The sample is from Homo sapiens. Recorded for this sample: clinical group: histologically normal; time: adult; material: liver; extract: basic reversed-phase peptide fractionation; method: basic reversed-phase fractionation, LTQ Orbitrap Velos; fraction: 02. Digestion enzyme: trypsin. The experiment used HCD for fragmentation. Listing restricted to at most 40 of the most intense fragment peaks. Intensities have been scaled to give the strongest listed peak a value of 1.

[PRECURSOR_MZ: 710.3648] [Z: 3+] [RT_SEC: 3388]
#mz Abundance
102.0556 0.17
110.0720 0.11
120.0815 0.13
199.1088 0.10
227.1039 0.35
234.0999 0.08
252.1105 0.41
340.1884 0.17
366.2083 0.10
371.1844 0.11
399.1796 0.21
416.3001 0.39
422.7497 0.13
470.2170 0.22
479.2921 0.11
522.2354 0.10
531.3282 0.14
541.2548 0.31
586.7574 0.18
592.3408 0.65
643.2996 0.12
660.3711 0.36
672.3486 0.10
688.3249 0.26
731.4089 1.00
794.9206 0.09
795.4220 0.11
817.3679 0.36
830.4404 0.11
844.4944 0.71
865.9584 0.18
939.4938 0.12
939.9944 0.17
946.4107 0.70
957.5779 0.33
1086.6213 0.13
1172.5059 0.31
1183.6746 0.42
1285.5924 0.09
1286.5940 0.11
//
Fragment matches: 416.3001 is y3 +IRK | 531.3282 is y4 +D | 660.3711 is y5 +Q[+0.9840] | 731.4089 is y6 +A | 366.2083 is y6(2+) | 844.4944 is y7 +L | 422.7497 is y7(2+) | 957.5779 is y8 +L | 479.2921 is y8(2+) | 1086.6213 is y9 +E | 1183.6746 is y10 +P | 592.3408 is y10(2+) | 794.9206 is y13(2+) +FEE | 830.4404 is y14(2+) +A | 865.9584 is y15(2+) +A | 939.4938 is y16(2+) +F | 672.3486 is y17(3+) +H | 252.1105 is b3 +GGH | 399.1796 is b4 +F | 470.2170 is b5 +A | 541.2548 is b6 +A | 688.3249 is b7 +F | 817.3679 is b8 +E | 946.4107 is b9 +E | 522.2354 is b10(2+) +P | 1172.5059 is b11 +E | 586.7574 is b11(2+) | 1285.5924 is b12 +L | 643.2996 is b12(2+) | 234.0999 is b3-H2O | 371.1844 is a4 | 199.1088 is internal-EP-CO | 227.1039 is internal-EP | 340.1884 is internal-PEL | 102.0556 is immonium E | 110.0720 is immonium H | 120.0815 is immonium F | 795.4220 is y13(2+) isotope | 939.9944 is y16(2+) isotope | 1286.5940 is b12 isotope
Match: GGHFAAFEEPELLAQ[+0.9840]DIRK
Assignment confidence: very strong, 99%
Modified residues: deamidation on Q15 | Formula: C96H145N25O30 | Precursor mass error: +6.4 ppm | Intensity explained: 100% | Bond coverage: 15 of 18 | Order not fixed by the main ion series: I17-K19